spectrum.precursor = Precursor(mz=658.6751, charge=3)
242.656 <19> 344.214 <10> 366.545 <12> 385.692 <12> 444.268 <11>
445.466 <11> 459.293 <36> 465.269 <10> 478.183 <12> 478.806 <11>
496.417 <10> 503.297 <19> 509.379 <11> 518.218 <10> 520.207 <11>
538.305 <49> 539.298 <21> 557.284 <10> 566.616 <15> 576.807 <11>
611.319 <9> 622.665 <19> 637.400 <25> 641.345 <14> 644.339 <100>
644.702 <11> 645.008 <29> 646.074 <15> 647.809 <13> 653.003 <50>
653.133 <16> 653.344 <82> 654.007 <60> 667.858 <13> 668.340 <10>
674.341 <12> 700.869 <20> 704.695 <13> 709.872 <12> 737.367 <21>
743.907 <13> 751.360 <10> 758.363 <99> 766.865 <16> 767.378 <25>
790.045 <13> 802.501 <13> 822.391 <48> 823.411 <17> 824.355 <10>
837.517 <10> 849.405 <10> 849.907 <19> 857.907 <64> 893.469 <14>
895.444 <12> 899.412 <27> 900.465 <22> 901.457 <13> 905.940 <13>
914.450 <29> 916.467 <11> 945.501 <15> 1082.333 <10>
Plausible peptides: none found
Observed mass: 1973.003 Da

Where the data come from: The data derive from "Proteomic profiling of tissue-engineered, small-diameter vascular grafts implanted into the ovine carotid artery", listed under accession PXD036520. Sample species: Ovis aries. Digestion protease: trypsin. Instrument of acquisition: timsTOF Pro.